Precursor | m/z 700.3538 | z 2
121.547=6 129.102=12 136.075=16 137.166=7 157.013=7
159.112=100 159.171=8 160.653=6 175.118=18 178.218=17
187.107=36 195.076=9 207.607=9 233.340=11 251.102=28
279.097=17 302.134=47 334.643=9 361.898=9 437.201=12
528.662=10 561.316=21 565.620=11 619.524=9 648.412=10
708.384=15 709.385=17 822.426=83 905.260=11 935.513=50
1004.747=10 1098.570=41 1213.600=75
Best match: SVDYLNFC[+57.0215]LLR, very strong, 99%
Mods: carbamidomethylation on C8; Molecular formula: C63H98N16O18S; Bonds covered: 7 of 10; Species: Flavobacterium johnsoniae; Neutral mass: 1398.693 Da; Order taken from the database: S1-V2, C8-L10
Assigned peaks: y1 = 175.12, y4 = 561.32, y5 = 708.38, y6 = 822.43, y7 = 935.51, y8 = 1098.57, y9 = 1213.60, b2 = 187.11, b3 = 302.13, a2 = 159.11, internal DY-CO = 251.10, internal DY = 279.10, Y immonium = 136.08

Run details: The sample was obtained from Flavobacterium johnsoniae UW101. Experimental condition: strain: UW101; extract: SDS-PAGE gel bands, trypsin digest. Proteolysis was carried out with trypsin. Mass spectrometer used: Orbitrap Fusion Lumos.